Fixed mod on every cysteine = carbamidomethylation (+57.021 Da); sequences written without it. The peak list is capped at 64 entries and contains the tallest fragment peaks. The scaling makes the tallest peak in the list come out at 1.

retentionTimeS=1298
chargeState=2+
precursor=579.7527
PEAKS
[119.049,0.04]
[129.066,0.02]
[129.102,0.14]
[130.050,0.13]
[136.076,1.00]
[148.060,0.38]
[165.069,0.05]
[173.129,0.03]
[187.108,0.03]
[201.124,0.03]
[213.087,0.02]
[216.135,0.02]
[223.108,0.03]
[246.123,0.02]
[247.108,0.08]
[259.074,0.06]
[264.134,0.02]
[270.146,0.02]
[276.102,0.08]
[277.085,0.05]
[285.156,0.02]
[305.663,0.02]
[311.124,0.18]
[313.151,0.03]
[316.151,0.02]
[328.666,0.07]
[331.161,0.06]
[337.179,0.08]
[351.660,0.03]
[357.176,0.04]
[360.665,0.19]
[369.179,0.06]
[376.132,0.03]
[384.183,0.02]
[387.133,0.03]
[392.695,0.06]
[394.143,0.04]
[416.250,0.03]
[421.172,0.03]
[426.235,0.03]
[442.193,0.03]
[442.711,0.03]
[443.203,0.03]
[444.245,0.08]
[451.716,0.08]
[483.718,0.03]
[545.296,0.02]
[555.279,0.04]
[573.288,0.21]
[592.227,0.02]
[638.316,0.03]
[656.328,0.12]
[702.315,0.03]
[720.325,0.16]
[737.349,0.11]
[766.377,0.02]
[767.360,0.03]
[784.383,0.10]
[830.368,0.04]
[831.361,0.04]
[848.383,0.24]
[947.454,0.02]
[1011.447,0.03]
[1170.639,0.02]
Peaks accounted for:
136.076,immonium Y
148.060,y1
848.383,b7
573.288,b5
360.665,b6²⁺
311.124,y2
720.325,b6
130.050,y1-H2O
656.328,b6-CH4SO
784.383,b7-CH4SO
276.102,internal M(ox)Q
444.245,b4
259.074,internal EM(ox)-H2O
331.161,b3
277.085,internal EM(ox)
830.368,b7-H2O
831.361,b7-NH3
555.279,b5-H2O
421.172,y3-H2O
702.315,b6-H2O
1011.447,b8
351.660,b6-H2O²⁺
416.250,a4
426.235,b4-H2O
313.151,b3-H2O
545.296,a5
216.135,b2
316.151,internal SDL
Interpretation: KSDLEM(ox)QYE
Confidence: 0.99
Chemical formula: C48H75N11O20S
Precursor error: -0.2 ppm
Backbone bonds with an ion: 7 of 8
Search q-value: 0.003
Residues whose order the peaks leave open: K1-S2

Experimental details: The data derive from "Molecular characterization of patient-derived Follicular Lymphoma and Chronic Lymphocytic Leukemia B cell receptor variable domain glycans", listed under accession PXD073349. Sample source (organism): Homo sapiens. The study characterises N-glycans occupying variable domain glycosylation sites of B cell receptors from patient-derived follicular lymphoma tumours, with chronic lymphocytic leukemia B cell clones as comparators. Immunoglobulins (IgG and IgM BCRs) were separated on gels and bands were digested and analysed by glycopeptide LC-MS; molecular dynamics relates glycan processing to site accessibility. Cleavage enzyme: Glu-C. Instrument of acquisition: Orbitrap Exploris 480.